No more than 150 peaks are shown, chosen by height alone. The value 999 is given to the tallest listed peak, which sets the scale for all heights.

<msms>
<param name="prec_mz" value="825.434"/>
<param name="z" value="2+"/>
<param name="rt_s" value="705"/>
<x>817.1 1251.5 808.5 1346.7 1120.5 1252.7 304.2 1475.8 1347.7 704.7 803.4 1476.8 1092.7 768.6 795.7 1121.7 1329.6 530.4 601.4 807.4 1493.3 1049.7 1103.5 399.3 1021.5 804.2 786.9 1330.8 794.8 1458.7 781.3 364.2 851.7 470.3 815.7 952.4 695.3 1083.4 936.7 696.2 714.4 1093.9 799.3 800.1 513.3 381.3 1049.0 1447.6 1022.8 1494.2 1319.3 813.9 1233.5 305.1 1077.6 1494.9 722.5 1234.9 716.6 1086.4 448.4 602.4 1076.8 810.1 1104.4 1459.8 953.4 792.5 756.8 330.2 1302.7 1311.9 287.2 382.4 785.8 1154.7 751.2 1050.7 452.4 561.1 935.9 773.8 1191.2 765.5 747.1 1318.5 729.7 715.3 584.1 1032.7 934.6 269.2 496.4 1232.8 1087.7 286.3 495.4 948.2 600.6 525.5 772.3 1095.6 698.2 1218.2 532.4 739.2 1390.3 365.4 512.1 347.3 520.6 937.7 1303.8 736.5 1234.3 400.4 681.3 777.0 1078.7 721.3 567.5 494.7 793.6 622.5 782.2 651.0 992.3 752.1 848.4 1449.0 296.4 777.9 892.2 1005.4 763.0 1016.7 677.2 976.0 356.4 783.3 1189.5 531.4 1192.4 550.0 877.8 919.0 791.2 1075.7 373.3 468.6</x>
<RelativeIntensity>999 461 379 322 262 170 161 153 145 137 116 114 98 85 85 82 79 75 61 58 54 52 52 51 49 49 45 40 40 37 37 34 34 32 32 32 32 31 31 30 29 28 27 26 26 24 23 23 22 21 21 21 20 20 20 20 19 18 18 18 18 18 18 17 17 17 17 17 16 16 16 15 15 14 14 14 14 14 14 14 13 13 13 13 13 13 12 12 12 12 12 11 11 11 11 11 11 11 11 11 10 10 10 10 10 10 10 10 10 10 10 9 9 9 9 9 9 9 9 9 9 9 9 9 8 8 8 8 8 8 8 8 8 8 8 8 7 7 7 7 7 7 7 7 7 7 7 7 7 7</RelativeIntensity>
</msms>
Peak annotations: {"304.2": "y2 +ER", "530.4": "y4 +PE", "601.4": "y5 +A", "714.4": "y6 +L", "851.7": "y7 +H", "1251.5": "y11", "704.7": "y12 2+ +R", "768.6": "y13 2+ +K", "399.3": "b3 +NKR", "799.3": "b7", "936.7": "b8 +H", "1049.7": "b9 +L", "1120.5": "b10 +A", "1346.7": "b12 +PE", "1475.8": "b13 +E", "513.3": "y4-NH3", "381.3": "b3-H2O", "1103.5": "b10-NH3", "1329.6": "b12-NH3", "1458.7": "b13-NH3", "1092.7": "a10", "400.4": "b3 M+1", "531.4": "y4 M+1", "602.4": "y5 M+1", "715.3": "y6 M+1", "937.7": "b8 M+1", "1050.7": "b9 M+1", "1104.4": "b10-NH3 M+1", "1252.7": "y11 M+1", "1330.8": "b12-NH3 M+1", "1347.7": "b12 M+1", "1459.8": "b13-NH3 M+1", "1476.8": "b13 M+1"}
Interpretation: NKRPAMTHLAPEER (0.99)
Modifications: none; Formula: C69H116N24O21S; Intensity explained: 45%; Bond coverage: 9 of 13

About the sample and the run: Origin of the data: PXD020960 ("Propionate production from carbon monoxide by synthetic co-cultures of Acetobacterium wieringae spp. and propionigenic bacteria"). The study's record names Acetobacterium wieringae and Anaerotignum neopropionicum DSM 3847. Sample conditions: strain: Acetobacterium wieringae strain JM + Anaerotignum neopropionicum DSM 3847; material: cell pellet; treatment: carbon monoxide with 20 mM acetate; medium: basal medium with 1 mM formate, 0.1 g/L yeast extract, 20 mM acetate, CO/N2/CO2 (50:30:20) headspace; time: day 4; extract: SDS lysate, in-gel trypsin digest; fraction: gel slice 1. The protease here was trypsin. Run on LTQ Orbitrap, fragmented with CID. Fragment m/z values are accurate only to about 0.5.